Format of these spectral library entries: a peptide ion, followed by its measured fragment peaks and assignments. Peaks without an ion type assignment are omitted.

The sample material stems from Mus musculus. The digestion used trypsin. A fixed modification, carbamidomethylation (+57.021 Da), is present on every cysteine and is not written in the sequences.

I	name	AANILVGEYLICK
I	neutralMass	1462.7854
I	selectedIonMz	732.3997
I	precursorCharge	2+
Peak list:
102.055 (11) immonium E
115.087 (12) a2
129.102 (41) y1-H2O
130.087 (11) y1-NH3
136.076 (51) immonium Y
143.081 (25) b2
147.113 (20) y1
257.124 (100) b3
307.143 (65) y2
342.214 (45) a4
350.134 (22) int(GEY)
370.208 (45) b4
420.227 (31) y3
463.217 (21) int(GEYL)
466.266 (11) b5-NH3
483.291 (14) b5
533.312 (14) y4
696.368 (19) y5
882.437 (47) y7
981.507 (35) y8
1094.591 (28) y9
//
Confidence: very high, 99%

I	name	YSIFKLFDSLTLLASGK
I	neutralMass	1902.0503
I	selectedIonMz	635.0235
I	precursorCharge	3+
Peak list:
120.081 (25) immonium F
129.102 (44) y1-H2O
130.087 (3) y1-NH3
136.076 (100) immonium Y
147.112 (6) y1
173.128 (10) int(SI-CO)
186.123 (4) y2-H2O
187.144 (14) int(LT-CO)
199.180 (3) int(LL-CO)
201.122 (6) int(SI)
204.134 (15) y2
215.139 (11) int(LT)
223.107 (30) a2
227.175 (3) int(LL)
233.092 (5) b2-H2O
233.165 (6) int(IF-CO)
251.102 (20) b2
261.159 (5) int(IF)
273.155 (3) y3-H2O
276.171 (15) int(FK)
291.166 (32) y3
328.223 (4) int(LTL)
344.192 (4) y4-H2O
346.174 (9) b3-H2O
362.203 (33) y4
364.185 (3) b3
389.254 (7) int(IFK)
399.259 (2) int(TLLA)
475.287 (37) y5
502.337 (5) int(IFKL)
588.370 (24) y6
649.346 (4) b11-H2O++
671.404 (2) y7-H2O
689.419 (42) y7
696.908 (7) y13++
752.433 (5) b6
770.443 (6) y14++
802.505 (4) y8
871.522 (3) y9-H2O
889.535 (8) y9
1004.555 (9) y10
1014.533 (3) b8
1083.556 (4) b9-H2O
1101.563 (8) b9
1151.628 (15) y11
1264.715 (10) y12
1297.676 (3) b11-H2O
//
Confidence: very high, 99%

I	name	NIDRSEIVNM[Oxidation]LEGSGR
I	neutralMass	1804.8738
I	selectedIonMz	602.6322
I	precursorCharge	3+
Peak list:
175.119 (40) y1
200.139 (34) a2
214.119 (25) int(VN)
228.134 (13) b2
262.086 (12) int(NM[Oxidation])
373.185 (11) int(RSE)
376.194 (73) y4
487.224 (16) y5-H2O
505.236 (100) y5
581.301 (18) precursor-CH4SO+++
594.787 (12) b10++
618.319 (70) y6
701.362 (12) y7-CH4SO
715.336 (74) b6
732.370 (20) y13++
815.400 (31) y8-CH4SO
816.389 (19) b15++
828.420 (68) b7
879.399 (18) y8
927.492 (33) b8
1041.536 (23) b9
//
Confidence: very high, 99%

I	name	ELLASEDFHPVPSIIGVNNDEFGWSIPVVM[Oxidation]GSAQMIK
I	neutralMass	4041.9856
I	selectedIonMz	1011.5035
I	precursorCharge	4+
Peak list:
120.081 (17) immonium F
129.102 (8) y1-H2O
130.086 (5) y1-NH3
147.113 (11) y1
159.092 (39) immonium W
169.134 (16) int(PV-CO)
197.128 (21) int(PV)
215.139 (26) a2
225.122 (4) b2-H2O
229.092 (4) int(NN)
243.134 (27) b2
260.196 (4) y2
296.196 (6) int(PVV)
338.207 (11) b3-H2O
344.118 (5) int(NND)
356.217 (9) b3
391.236 (5) y3
409.244 (5) b4-H2O
427.254 (4) b4
443.235 (6) int(PVVM[Oxidation])
473.161 (6) int(NNDE)
588.808 (51) y11++
590.336 (5) y5
645.351 (5) y12++
734.387 (18) y7
853.439 (5) b16++
881.423 (16) y8
980.488 (17) y9
1042.486 (6) b9
1079.553 (4) y10
1112.612 (45) y11-CH4SO
1176.611 (100) y11
1220.594 (9) b11-H2O
1238.607 (16) b11
1289.708 (5) y12
1376.729 (9) y13
1404.684 (4) b13-H2O
1517.763 (6) b14-H2O
1535.773 (7) b14
1648.847 (8) b15
1804.944 (4) b17
//
Confidence: very high, 99%

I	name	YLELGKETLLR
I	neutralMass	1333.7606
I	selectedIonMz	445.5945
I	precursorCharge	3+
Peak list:
102.055 (3) immonium E
136.076 (100) immonium Y
158.092 (2) y1-NH3
175.119 (15) y1
186.124 (15) int(GK)
187.144 (2) int(TL-CO)
197.129 (6) int(TL-H2O)
215.139 (21) int(TL)
225.124 (3) int(LE-H2O)
243.134 (11) int(LE)
249.159 (40) a2
271.177 (2) y2-NH3
277.154 (8) b2
288.203 (5) y2
315.167 (2) int(GKE)
371.726 (3) y6-NH3++
380.239 (4) y6++
399.745 (2) y7-H2O++
401.286 (5) y3
408.750 (10) y7++
465.292 (12) y8++
502.334 (15) y4
520.808 (22) y9-H2O++
529.815 (9) y9++
586.356 (7) y10++
613.369 (3) y5-H2O
614.352 (2) y5-NH3
631.376 (25) y5
759.476 (4) y6
816.493 (23) y7
929.579 (7) y8
//
Confidence: high, 85%
Runners-up: YLEIGKETLLR [very low, 10%]